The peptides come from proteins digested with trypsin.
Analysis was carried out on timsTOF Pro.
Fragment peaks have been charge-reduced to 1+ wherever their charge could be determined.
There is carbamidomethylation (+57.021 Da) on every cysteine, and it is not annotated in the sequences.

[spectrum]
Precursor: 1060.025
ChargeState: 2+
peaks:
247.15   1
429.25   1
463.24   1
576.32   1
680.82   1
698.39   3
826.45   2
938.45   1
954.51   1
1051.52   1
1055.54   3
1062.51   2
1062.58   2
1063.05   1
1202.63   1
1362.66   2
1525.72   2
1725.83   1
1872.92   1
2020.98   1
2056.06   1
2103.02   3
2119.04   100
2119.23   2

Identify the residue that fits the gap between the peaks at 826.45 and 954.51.
The residue matching the gap of 128.06 is glutamine (Q), residue mass 128.06.

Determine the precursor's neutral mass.
In daltons, 2118.035, from (m/z − 1.00728) × 2.

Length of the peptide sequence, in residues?
Residue count: 17.

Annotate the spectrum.
parent 2119.04 | y9 1055.54 | y6 698.39 | y7 826.45 | y12 1525.72 | y11 1362.66 | parent-NH3++ 1051.52 | y8 954.51 | y10 1202.63 | b2 247.15 | b4-H2O 463.24 | y14 1725.83 | y15 1872.92 | b5-H2O 576.32

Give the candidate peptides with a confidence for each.
VFFSLYCFTQQSVSHIR
Probability: 99%
Alternatives: none found

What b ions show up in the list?
b2.

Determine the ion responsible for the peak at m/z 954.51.
m/z 954.51 is labelled y8, which refers to the last 8 residues (QQSVSHIR), charge 1+.